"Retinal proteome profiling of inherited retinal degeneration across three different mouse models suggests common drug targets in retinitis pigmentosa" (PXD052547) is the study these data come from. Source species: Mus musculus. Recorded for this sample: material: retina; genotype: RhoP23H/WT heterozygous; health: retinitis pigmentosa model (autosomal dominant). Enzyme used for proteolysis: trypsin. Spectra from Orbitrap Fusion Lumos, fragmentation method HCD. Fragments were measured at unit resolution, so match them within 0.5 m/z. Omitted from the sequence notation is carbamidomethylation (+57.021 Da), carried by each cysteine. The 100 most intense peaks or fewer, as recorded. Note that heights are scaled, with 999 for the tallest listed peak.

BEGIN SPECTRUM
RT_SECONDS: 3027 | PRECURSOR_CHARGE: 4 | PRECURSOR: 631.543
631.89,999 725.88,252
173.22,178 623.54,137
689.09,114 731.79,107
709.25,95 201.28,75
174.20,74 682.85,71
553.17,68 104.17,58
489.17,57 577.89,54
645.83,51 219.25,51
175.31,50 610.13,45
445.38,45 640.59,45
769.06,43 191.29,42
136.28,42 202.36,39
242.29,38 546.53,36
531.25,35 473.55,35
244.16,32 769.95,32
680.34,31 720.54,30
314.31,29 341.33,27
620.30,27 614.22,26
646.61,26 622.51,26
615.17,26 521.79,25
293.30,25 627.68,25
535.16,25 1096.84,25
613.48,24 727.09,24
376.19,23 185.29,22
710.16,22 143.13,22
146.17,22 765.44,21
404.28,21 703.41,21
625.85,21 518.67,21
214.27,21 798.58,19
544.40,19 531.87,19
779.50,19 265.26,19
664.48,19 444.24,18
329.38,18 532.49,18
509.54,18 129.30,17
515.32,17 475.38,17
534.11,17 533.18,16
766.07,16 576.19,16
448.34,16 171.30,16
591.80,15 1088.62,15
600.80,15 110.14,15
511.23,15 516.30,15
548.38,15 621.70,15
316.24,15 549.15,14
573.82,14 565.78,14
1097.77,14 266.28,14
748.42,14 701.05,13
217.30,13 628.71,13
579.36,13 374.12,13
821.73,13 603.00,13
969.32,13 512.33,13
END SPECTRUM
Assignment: MSIQEYELIHQDKEDESCLR (high)
PTMs: only the fixed ones; Elemental formula: C105H167N29O39S2; Calculated monoisotopic mass: 2522.1417 Da; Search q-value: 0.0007; Protein match: Phosducin (Pdc, Q9QW08); Protein positions: 70-89
Fragment ions: 110.14 -> imm. H, 219.25 -> b2, 448.34 -> y3, 535.16 -> y4, 640.59 -> y10 2+, 645.83 -> y15 3+, 664.48 -> y5, 689.09 -> y16 3+, 709.25 -> y11 2+, 731.79 -> y17 3+, 765.44 -> y12 2+, 779.50 -> y6, 1096.84 -> y17 2+